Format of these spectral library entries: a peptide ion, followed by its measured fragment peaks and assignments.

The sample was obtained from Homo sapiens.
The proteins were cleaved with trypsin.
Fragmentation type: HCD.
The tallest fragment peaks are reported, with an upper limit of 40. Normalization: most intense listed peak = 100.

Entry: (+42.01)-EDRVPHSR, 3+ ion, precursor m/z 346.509
110.07 19 imm. H
126.05 14
129.10 5
144.07 10 a1
175.12 12 y1
222.10 5 b3 2+
230.04 7
235.12 6 int. PH
239.63 7
245.13 4
248.05 6
248.63 29 y4 2+
251.15 22 y6 3+
255.11 5
257.64 5
262.15 69 y2
272.13 4 int. DR
289.49 14 y7 3+
292.66 4
307.49 13
326.83 14
334.50 19
340.50 100 precursor-H2O 3+
365.69 8
367.71 7 y6-NH3 2+
374.69 8
376.22 14 y6 2+
376.73 5
381.20 5 y3-H2O
399.21 54 y3
425.18 22 b3-H2O
433.73 36 y7 2+
443.19 31 b3
496.26 39 y4
514.26 12 a4
524.25 18 b4-H2O
542.26 37 b4
580.25 4
621.29 4 b5-H2O
1047.03 4
Confidence in the match: 99%

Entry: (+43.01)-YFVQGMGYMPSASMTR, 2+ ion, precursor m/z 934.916
101.07 12 imm. Q
110.07 8
120.08 60 imm. F
129.10 12
136.08 21 imm. Y
147.11 9
175.12 17 y1
179.08 21 a1
185.13 8
207.08 58 b1
213.09 7
219.15 10 int. FV-CO
228.13 11 int. VQ
247.14 7 int. FV
251.15 9
283.14 8
285.16 24 int. VQG
311.14 12
326.18 7
354.14 100 b2
375.20 8 int. FVQ
384.23 8
391.24 13
453.21 37 b3
494.24 11 y4
638.29 54 b5
721.90 9
749.36 99 y7
792.40 7
880.40 43 y8
945.52 10
1004.55 8
1043.46 19 y9
1059.56 8
1100.49 61 y10
1116.58 9
1231.53 14 y11
1232.50 7
1288.55 46 y12
1416.61 16 y13
Confidence in the match: 99%